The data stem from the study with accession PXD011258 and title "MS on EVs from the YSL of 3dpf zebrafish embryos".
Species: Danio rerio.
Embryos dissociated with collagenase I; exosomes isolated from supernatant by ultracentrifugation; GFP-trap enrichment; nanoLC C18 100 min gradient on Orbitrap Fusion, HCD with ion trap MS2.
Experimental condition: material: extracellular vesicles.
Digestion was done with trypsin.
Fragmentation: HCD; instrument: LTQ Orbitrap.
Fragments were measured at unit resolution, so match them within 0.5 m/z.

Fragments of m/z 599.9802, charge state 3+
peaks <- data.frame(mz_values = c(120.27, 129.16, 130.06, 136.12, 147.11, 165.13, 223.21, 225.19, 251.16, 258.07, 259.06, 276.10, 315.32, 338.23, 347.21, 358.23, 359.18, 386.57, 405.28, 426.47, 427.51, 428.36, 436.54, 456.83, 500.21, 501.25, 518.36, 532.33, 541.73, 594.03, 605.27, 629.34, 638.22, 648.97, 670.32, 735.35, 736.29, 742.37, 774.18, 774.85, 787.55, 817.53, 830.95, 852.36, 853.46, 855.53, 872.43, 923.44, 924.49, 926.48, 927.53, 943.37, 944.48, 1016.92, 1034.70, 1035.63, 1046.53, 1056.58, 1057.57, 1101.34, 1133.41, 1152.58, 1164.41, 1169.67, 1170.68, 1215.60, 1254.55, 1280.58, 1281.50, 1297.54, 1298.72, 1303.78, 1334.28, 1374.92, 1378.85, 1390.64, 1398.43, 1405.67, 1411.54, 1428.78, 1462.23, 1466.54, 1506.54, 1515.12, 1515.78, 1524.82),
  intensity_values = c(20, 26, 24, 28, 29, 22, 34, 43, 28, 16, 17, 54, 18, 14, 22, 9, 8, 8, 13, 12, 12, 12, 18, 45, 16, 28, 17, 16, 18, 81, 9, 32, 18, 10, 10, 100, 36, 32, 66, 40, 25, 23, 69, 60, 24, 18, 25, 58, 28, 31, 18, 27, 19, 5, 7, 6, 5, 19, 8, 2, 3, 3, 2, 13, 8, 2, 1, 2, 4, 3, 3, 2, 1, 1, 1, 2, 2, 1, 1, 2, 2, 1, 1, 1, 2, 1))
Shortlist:
* HSLYQLLAHPNFTEK	confident, 99%
Calculated monoisotopic mass: 1796.9210 Da
Precursor mass error: -1.2 ppm
Protein match: Transformation/transcription domain-associated protein (trrap, A0A0R4ITC5)
Position in protein: 971-985
Taxon: Danio rerio
Order not fixed by the main ion series: N11-T13
Peaks accounted for: 147.11 [y1]; 276.10 [y2]; 638.22 [y5]; 735.35 [y6]; 872.43 [y7]; 436.54 [y7 2+]; 943.37 [y8]; 1056.58 [y9]; 1169.67 [y10]; 1297.54 [y11]; 787.55 [y13 2+]; 830.95 [y14 2+]; 225.19 [b2]; 338.23 [b3]; 501.25 [b4]; 251.16 [b4 2+]; 629.34 [b5]; 742.37 [b6]; 855.53 [b7]; 428.36 [b7 2+]; 926.48 [b8]; 532.33 [b9 2+]; 129.16 [y1-H2O]; 258.07 [y2-H2O]; 259.06 [y2-NH3]; 1152.58 [y10-NH3]; 1280.58 [y11-NH3]; 1046.53 [b9-NH3]; 817.53 [b14-H2O 2+]; 315.32 [b5 2+ or y8 3+]; 594.03 [precursor-H2O 3+]; 136.12 [Y immonium]; 736.29 [y6 M+1]; 927.53 [b8 M+1]; 944.48 [y8 M+1]; 1057.57 [y9 M+1]; 1170.68 [y10 M+1]; 1298.72 [y11 M+1]